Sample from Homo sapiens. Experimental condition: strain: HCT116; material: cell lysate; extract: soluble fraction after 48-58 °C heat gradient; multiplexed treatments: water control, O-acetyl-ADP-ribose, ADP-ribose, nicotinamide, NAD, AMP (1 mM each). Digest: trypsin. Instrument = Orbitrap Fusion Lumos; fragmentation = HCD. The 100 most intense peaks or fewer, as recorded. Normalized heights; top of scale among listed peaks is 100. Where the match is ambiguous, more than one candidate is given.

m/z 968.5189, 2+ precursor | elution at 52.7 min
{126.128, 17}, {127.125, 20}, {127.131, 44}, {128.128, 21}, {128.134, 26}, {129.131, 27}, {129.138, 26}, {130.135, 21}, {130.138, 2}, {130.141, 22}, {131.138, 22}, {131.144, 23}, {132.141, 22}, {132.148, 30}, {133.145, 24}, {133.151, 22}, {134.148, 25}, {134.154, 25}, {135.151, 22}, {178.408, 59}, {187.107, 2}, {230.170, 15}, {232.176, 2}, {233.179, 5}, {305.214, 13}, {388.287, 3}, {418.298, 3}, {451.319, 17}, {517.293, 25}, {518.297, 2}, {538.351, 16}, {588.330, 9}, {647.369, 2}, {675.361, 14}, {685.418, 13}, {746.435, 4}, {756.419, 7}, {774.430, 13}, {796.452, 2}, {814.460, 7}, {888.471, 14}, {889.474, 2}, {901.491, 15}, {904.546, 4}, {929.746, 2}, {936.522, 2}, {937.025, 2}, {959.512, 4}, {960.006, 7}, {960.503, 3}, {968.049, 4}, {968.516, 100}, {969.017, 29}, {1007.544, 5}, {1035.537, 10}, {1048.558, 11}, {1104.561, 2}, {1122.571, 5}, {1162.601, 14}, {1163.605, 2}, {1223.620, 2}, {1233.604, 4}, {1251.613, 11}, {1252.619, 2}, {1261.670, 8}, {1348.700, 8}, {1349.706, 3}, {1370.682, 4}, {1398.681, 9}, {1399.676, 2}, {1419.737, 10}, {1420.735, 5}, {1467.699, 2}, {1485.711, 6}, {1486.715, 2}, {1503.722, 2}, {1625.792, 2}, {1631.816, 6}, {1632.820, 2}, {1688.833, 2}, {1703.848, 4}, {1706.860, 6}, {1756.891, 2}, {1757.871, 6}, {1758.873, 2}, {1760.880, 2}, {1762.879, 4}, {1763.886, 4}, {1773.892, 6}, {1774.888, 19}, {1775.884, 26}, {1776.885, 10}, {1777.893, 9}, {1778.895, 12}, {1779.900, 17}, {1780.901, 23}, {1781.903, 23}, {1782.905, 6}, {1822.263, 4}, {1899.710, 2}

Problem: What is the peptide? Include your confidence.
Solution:
* [TMTpro]-PDASVNFSEFSK[TMTpro] - secure, 99%

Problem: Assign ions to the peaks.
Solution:
451.319 y1 +K[TMTpro]
538.351 y2 +S
685.418 y3 +F
814.460 y4 +E
901.491 y5 +S
1048.558 y6 +F
1162.601 y7 +N
1261.670 y8 +V
1348.700 y9 +S
1419.737 y10 +A
517.293 b2 +[TMTpro]-PD
588.330 b3 +A
675.361 b4 +S
774.430 b5 +V
888.471 b6 +N
1035.537 b7 +F
1122.571 b8 +S
1251.613 b9 +E
1398.681 b10 +F
1485.711 b11 +S
796.452 y4-H2O
756.419 b5-H2O
1104.561 b8-H2O
1233.604 b9-H2O
1467.699 b11-H2O
647.369 a4
746.435 a5
1007.544 a7
1223.620 a9
1370.682 a10
959.512 p-H2O^2+
960.006 p-NH3^2+
968.516 p^2+
187.107 internal SV
305.214 whole tag
126.128 tag reporter
127.125 tag reporter
127.131 tag reporter
128.128 tag reporter
128.134 tag reporter
129.131 tag reporter
129.138 tag reporter
130.135 tag reporter
130.138 tag reporter
130.141 tag reporter
131.138 tag reporter
131.144 tag reporter
132.141 tag reporter
132.148 tag reporter
133.145 tag reporter
133.151 tag reporter
134.148 tag reporter
134.154 tag reporter
135.151 tag reporter
518.297 b2 iso1
889.474 b6 iso1
960.503 p-NH3^2+ iso1
969.017 p^2+ iso1
1163.605 y7 iso1
1252.619 b9 iso1
1349.706 y9 iso1
1399.676 b10 iso1
1420.735 y10 iso1
1486.715 b11 iso1

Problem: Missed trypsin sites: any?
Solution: No site was missed.

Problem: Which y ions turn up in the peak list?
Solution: y1, y2, y3, y4, y5, y6, y7, y8, y9 and y10.